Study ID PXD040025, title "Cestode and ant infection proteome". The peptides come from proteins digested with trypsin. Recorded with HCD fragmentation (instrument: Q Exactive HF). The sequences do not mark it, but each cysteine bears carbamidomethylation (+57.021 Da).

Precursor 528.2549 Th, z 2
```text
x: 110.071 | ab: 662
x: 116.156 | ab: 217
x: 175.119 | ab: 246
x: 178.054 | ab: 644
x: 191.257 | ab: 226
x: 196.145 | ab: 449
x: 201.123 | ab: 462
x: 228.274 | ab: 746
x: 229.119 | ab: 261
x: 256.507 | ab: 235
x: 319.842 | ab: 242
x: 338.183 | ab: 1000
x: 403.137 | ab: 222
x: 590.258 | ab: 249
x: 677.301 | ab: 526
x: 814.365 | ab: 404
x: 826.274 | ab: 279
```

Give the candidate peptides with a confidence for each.
QIHSHDYR, 0.99

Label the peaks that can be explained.
* 110.07 = imm H
* 175.12 = y1+
* 338.18 = y2+
* 677.30 = y5+
* 814.37 = y6+

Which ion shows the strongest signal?
m/z 338.183 is assigned as y2+, that is, the last 2 residues (YR), charge 1+.

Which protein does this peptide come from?
Flavin-containing monooxygenase (LOC112462726, A0A6J1QPP3, Temnothorax curvispinosus), residues 173 to 180 (shared; other genes: 1).

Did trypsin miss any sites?
Missed cleavages: none.

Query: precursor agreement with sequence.
The error is +0.8 ppm, given a calculated m/z of 528.2545.